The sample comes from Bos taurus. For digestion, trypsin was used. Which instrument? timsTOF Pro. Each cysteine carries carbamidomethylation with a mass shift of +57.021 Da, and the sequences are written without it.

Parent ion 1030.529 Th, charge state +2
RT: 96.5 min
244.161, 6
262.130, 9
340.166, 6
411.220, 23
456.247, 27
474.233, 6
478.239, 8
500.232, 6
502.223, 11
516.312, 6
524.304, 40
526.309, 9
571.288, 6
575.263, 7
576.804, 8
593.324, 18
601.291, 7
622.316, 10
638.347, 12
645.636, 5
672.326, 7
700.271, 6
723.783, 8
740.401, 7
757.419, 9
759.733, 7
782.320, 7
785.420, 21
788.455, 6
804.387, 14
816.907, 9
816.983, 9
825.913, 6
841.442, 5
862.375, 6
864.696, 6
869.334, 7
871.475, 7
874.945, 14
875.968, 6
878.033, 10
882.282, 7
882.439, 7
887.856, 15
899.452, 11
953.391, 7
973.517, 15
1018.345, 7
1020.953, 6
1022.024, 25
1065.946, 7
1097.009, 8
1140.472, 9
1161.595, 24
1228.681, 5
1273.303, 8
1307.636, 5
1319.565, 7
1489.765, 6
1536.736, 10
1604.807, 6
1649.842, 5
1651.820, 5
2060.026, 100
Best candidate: DPVVLNFNPFISFNPDPK
Reliability: 0.90
Competing matches: nothing close
Modifications: none; Elemental formula: C98H142N22O27; Protein match: Carnitine O-palmitoyltransferase 2, mitochondrial (CPT2, Q2KJB7); Position in protein: 125-142; Taxon: Bos taurus; Observed mass: 2059.043 Da
Peak identities:
- b(4), 411.220
- y(4), 456.247
- b(5), 524.304
- b(6), 638.347
- a(7), 757.419
- b(7), 785.420
- y(7), 804.387
- y(14)-NH3++, 816.907
- y(15)++, 874.945
- b(8)-NH3, 882.439
- b(8), 899.452
- precursor-NH3++, 1022.024
- y(10), 1161.595
- y(13), 1536.736
- b(14), 1604.807
- y(14), 1649.842